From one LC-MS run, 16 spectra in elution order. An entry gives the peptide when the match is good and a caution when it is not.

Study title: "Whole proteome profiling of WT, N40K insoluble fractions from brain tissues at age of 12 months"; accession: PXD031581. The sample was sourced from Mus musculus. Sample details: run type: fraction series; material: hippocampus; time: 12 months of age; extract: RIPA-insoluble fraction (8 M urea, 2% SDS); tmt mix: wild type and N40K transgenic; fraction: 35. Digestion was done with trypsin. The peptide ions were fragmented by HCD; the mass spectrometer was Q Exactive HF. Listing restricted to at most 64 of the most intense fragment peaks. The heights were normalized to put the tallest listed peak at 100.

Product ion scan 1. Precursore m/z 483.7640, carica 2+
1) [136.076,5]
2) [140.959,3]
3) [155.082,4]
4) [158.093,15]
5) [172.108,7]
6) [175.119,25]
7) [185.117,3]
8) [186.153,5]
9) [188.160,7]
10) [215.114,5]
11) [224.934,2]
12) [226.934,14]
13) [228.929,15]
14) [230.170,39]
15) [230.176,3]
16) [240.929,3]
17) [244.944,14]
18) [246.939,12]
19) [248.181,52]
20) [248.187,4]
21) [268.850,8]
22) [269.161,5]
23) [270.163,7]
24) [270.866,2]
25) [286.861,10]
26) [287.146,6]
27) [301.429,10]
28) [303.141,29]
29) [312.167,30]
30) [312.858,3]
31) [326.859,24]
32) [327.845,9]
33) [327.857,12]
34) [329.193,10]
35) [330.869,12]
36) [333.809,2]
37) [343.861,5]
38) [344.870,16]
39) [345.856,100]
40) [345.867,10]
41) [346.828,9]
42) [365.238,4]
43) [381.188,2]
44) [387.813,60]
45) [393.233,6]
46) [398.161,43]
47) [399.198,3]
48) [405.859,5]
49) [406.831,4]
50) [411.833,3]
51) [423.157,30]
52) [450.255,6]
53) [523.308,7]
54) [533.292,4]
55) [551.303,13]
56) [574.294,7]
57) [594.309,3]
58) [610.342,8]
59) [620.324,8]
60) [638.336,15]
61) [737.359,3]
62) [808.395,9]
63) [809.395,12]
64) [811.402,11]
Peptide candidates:
* [TMT6plex]-YGTSPGR: 60%
Marked peaks:
136.076,imm Y
158.093,y1-NH3
175.119,y1
215.114,y2-NH3
230.170,intact tag
312.167,y3-NH3
329.193,y3
365.238,a1
393.233,b1
399.198,y4-NH3
450.255,b2
523.308,a3
533.292,b3-H2O
551.303,b3
574.294,y6
610.342,a4
620.324,b4-H2O
638.336,b4

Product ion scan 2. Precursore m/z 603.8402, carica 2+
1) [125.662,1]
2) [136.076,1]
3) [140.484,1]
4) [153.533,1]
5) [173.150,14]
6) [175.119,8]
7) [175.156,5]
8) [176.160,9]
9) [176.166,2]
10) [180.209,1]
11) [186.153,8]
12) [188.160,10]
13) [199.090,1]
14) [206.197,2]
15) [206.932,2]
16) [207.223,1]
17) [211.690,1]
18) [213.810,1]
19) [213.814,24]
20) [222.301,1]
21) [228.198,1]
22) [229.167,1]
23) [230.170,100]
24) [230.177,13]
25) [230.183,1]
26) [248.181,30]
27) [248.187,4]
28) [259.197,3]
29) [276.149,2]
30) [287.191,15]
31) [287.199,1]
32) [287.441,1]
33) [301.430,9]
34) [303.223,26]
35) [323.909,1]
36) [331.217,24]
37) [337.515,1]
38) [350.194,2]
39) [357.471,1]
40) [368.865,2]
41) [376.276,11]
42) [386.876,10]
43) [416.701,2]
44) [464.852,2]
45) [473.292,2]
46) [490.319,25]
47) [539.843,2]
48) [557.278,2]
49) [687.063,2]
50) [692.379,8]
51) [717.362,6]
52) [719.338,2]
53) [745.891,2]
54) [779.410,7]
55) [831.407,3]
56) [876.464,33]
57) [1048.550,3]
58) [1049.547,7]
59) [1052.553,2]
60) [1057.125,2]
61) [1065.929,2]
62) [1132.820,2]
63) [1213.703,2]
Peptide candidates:
* [TMT6plex]-TPSSDNK[TMT6plex]: 80%
Marked peaks:
230.170,intact tag
303.223,a1
331.217,b1
376.276,y1
473.292,y2-NH3
490.319,y2
692.379,y4
717.362,b5
779.410,y5
831.407,b6
876.464,y6

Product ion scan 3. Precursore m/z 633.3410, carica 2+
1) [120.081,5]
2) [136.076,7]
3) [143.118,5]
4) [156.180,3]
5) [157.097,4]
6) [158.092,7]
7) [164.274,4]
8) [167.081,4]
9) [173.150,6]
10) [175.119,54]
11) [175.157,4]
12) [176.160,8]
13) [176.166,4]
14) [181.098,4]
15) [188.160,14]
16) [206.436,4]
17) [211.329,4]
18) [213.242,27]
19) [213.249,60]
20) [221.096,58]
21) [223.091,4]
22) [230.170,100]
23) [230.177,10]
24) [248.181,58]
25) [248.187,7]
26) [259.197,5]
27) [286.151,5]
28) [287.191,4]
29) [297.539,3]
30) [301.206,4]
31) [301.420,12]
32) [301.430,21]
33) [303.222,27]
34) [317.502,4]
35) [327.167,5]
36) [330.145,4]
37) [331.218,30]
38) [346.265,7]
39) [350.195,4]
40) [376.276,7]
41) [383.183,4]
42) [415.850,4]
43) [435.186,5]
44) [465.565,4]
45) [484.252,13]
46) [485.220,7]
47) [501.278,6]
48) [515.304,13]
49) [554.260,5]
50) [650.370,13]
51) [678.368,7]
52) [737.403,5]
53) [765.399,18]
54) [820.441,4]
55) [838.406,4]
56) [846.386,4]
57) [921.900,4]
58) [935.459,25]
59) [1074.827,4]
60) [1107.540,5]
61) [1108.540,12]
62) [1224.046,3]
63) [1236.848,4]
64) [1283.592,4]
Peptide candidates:
* [TMT6plex]-TPSYSPTQR: 85%
Molecular formula: C52[13C]4H89N14[15N]O18 | Organism: Mus musculus
Marked peaks:
136.076,imm Y
158.092,y1-NH3
175.119,y1
230.170,intact tag
286.151,y2-NH3
303.222,a1
327.167,int(PTQ)
331.218,b1
435.186,int(PSYS)
484.252,y4-NH3
501.278,y4
515.304,b3
650.370,a4
678.368,b4
737.403,a5
765.399,b5
838.406,y7
935.459,y8

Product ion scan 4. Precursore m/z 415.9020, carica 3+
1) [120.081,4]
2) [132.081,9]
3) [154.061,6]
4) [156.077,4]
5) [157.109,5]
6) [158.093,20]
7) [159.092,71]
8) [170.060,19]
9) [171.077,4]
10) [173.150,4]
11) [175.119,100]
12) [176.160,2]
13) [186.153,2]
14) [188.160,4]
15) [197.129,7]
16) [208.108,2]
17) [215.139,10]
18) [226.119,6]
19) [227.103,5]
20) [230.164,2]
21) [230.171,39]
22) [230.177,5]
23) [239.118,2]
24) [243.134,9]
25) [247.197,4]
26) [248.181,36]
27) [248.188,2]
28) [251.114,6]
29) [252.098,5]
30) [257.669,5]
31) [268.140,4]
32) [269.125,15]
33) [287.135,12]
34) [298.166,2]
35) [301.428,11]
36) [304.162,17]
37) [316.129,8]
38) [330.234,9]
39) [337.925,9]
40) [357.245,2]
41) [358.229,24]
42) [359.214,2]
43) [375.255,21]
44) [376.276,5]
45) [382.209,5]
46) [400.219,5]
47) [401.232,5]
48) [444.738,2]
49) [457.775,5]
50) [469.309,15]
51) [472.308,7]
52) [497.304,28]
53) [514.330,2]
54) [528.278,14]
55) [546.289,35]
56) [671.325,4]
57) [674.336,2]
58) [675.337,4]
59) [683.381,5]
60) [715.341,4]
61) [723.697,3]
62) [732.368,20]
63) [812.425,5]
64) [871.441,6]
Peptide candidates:
* [TMT6plex]-QRWELER: 90%
Molecular formula: C52[13C]4H89N16[15N]O15 | Organism: Mus musculus
Marked peaks:
157.109,y1-H2O
158.093,y1-NH3
159.092,imm W
175.119,y1
215.139,int(EL-CO)
230.171,intact tag
243.134,int(EL)
257.669,b2²⁺
287.135,y2-NH3
304.162,y2
316.129,int(WE)
330.234,a1
358.229,b1
400.219,y3-NH3
444.738,y6²⁺
497.304,b2-NH3
514.330,b2
528.278,y4-H2O
546.289,y4
683.381,b3-NH3
715.341,y5-NH3
732.368,y5
812.425,b4-NH3
871.441,y6-NH3

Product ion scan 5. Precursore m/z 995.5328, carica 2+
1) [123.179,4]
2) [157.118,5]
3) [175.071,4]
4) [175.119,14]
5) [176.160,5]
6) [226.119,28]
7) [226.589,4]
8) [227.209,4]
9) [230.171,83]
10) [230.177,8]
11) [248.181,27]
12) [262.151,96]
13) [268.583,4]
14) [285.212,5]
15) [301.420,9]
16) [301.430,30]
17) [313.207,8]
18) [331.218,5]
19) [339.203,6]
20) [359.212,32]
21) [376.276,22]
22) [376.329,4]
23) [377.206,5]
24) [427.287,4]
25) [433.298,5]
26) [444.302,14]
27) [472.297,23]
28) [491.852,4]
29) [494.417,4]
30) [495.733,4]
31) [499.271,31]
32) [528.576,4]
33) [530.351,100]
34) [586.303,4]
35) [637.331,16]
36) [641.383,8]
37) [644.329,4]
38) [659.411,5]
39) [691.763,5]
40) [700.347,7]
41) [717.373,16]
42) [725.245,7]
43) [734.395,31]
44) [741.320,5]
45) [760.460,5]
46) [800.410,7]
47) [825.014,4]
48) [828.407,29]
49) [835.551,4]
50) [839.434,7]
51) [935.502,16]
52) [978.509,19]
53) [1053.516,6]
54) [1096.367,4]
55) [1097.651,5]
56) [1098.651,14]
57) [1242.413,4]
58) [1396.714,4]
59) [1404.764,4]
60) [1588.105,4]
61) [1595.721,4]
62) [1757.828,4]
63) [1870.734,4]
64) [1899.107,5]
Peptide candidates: no confident match

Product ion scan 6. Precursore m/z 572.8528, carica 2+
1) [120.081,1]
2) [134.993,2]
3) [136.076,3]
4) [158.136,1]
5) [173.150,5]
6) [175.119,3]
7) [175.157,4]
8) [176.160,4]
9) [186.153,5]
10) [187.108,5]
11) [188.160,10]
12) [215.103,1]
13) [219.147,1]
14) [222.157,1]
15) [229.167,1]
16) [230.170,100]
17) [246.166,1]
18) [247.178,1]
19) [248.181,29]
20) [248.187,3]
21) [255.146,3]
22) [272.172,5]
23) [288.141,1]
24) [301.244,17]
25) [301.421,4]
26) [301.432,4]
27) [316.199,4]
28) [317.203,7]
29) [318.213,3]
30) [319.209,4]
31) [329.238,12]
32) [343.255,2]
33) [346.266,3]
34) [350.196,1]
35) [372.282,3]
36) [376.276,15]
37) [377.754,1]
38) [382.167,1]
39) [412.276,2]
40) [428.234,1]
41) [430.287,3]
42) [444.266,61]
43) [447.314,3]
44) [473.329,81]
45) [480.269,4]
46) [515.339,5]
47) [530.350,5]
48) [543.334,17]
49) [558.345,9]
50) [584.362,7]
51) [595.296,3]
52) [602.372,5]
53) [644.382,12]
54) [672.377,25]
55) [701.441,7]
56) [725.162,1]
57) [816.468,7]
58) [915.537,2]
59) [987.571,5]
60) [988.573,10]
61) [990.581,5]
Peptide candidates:
* [TMT6plex]-VDVIGRTR: 35%
Marked peaks:
175.119,y1
230.170,intact tag
301.244,a1
329.238,b1
444.266,b2
515.339,a3
543.334,b3
584.362,y5-H2O
602.372,y5
701.441,y6
816.468,y7

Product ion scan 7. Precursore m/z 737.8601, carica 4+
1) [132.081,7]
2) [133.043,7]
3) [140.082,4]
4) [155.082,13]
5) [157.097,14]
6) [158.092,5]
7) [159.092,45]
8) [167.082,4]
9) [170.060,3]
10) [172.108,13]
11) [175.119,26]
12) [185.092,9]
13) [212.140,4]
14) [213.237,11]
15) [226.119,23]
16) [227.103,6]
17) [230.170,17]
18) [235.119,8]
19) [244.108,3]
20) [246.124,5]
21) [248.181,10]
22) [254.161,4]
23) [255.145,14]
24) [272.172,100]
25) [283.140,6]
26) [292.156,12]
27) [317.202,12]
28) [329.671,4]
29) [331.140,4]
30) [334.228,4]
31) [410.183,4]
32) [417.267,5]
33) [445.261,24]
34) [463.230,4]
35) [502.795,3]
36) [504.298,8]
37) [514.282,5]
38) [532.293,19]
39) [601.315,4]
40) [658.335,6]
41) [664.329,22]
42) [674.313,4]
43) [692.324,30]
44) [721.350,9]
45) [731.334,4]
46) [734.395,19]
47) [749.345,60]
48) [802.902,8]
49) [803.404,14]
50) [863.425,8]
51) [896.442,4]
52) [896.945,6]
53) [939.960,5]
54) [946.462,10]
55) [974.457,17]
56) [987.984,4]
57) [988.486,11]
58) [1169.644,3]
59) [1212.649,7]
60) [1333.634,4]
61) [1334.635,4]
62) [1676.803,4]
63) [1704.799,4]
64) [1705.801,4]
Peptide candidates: none found

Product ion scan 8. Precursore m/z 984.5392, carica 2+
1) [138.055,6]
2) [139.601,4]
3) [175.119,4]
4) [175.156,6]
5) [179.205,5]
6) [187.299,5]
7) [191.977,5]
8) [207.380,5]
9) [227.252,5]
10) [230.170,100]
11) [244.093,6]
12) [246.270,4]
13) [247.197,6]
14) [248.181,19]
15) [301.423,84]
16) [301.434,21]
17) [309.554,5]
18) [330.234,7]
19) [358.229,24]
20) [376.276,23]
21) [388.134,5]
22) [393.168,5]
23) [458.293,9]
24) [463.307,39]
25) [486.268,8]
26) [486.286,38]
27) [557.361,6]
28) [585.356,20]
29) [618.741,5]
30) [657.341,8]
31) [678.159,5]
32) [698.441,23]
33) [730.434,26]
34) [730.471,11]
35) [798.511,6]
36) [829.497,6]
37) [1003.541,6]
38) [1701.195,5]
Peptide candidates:
* [TMT6plex]-QQVLVTEESFDSK[TMT6plex]: 90%
Molecular formula: C81[13C]8H144N18[15N]2O29 | Organism: Mus musculus
Marked peaks:
230.170,intact tag
330.234,a1
358.229,b1
376.276,y1
458.293,a2
463.307,y2
486.286,b2
557.361,a3
585.356,b3
698.441,b4

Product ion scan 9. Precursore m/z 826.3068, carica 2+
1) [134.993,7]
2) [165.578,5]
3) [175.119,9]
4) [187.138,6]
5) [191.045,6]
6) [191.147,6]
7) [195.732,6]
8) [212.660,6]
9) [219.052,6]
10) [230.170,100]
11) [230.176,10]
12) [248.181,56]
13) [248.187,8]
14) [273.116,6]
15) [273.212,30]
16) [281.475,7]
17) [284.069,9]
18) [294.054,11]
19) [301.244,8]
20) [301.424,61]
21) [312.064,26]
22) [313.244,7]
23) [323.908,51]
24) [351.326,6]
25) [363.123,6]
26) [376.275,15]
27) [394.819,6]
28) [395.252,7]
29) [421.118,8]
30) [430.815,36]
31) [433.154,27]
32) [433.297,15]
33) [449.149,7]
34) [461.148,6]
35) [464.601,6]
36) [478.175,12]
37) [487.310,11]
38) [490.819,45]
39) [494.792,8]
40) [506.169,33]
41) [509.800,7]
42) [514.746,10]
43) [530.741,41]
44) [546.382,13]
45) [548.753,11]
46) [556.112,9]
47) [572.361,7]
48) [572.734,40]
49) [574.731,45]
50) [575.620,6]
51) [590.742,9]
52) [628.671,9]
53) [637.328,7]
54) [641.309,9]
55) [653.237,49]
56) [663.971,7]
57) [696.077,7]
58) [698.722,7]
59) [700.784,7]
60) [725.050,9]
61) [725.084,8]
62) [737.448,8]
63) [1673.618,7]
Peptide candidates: none found

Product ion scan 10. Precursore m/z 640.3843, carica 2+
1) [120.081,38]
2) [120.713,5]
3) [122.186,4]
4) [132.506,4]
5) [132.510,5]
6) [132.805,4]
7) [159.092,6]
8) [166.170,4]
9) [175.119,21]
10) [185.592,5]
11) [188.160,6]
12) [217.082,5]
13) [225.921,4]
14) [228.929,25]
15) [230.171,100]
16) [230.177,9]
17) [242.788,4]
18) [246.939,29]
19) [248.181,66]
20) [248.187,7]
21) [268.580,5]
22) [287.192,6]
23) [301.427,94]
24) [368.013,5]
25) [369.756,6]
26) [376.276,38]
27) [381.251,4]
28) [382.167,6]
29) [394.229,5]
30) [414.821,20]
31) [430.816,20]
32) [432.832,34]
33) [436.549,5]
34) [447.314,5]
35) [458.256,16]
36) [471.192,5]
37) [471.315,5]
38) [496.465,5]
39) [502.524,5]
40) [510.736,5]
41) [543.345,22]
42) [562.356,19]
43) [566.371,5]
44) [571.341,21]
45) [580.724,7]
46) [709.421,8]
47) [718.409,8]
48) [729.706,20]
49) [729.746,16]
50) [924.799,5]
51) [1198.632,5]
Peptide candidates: no confident match

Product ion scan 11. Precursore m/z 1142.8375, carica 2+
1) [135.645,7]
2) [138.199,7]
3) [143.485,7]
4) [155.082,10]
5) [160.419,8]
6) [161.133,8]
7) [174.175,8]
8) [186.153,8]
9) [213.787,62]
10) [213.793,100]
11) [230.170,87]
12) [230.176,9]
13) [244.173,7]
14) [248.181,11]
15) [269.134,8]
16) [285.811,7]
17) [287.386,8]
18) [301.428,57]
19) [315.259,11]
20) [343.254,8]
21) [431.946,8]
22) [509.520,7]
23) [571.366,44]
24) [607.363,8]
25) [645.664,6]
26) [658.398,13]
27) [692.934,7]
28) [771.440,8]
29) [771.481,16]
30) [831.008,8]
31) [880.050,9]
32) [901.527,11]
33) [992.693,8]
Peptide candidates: no peptide assigned

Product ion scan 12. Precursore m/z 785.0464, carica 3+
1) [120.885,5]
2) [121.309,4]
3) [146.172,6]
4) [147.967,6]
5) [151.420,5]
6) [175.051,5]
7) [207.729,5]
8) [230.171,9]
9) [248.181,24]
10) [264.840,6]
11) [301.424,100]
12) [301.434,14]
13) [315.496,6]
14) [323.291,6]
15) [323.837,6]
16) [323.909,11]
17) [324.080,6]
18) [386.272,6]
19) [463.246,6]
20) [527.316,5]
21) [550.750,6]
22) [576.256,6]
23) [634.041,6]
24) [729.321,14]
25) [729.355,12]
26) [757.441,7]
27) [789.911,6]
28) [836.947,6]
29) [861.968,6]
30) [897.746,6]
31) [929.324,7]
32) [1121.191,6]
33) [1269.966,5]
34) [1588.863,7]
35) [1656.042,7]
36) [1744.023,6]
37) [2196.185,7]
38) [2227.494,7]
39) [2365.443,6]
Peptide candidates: no reliable match

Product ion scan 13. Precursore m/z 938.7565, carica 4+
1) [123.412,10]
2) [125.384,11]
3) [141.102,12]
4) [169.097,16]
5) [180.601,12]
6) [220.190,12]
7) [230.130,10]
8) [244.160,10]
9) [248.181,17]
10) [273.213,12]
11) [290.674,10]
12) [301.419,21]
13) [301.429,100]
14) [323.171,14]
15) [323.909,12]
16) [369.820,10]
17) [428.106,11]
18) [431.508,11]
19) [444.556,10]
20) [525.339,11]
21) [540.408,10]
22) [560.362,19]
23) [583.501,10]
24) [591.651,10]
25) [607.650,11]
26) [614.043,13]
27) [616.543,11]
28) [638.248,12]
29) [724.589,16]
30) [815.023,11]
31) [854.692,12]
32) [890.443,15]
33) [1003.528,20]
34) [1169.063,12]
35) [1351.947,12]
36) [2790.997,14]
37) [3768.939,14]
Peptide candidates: none found

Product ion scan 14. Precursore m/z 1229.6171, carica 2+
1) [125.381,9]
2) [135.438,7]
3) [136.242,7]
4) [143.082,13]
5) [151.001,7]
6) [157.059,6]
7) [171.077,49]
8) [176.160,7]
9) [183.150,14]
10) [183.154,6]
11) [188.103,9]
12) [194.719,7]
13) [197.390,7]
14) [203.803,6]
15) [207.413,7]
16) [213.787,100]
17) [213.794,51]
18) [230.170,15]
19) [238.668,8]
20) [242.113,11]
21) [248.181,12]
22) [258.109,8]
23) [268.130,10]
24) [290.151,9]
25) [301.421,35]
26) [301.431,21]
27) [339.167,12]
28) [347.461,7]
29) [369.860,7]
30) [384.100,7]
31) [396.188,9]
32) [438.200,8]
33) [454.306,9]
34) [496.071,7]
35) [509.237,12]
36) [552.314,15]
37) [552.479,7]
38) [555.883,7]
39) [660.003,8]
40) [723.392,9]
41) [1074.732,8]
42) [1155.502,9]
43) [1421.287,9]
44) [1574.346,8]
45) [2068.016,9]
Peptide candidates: unassigned

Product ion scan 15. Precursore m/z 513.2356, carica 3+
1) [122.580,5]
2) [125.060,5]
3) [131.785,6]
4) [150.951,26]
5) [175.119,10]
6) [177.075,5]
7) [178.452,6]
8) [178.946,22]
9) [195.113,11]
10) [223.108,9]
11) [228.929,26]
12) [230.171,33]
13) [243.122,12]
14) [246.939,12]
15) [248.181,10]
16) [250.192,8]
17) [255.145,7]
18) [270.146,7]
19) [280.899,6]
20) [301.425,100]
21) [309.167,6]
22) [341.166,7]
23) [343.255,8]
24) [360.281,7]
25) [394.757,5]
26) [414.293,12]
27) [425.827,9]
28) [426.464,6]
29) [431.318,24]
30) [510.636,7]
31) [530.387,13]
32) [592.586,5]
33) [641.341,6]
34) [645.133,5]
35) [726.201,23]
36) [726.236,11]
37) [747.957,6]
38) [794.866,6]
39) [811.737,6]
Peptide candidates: unidentified

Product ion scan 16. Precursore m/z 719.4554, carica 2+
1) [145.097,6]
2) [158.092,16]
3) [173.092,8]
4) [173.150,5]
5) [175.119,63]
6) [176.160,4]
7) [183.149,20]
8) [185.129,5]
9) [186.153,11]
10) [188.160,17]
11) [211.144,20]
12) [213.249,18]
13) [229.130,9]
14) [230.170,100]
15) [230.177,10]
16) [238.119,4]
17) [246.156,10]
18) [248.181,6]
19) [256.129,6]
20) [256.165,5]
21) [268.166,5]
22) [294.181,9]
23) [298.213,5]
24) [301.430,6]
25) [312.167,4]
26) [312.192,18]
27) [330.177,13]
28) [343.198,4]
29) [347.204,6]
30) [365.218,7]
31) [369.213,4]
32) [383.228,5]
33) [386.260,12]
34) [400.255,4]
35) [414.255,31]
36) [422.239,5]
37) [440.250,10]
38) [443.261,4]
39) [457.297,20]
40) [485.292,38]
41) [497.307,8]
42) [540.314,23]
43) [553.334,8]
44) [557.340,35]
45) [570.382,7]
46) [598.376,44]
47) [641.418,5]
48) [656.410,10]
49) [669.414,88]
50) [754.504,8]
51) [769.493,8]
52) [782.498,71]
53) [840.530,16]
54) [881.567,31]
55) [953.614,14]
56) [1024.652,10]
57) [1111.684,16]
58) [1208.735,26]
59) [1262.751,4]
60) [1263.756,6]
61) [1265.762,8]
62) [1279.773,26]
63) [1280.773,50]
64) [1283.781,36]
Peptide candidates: not identified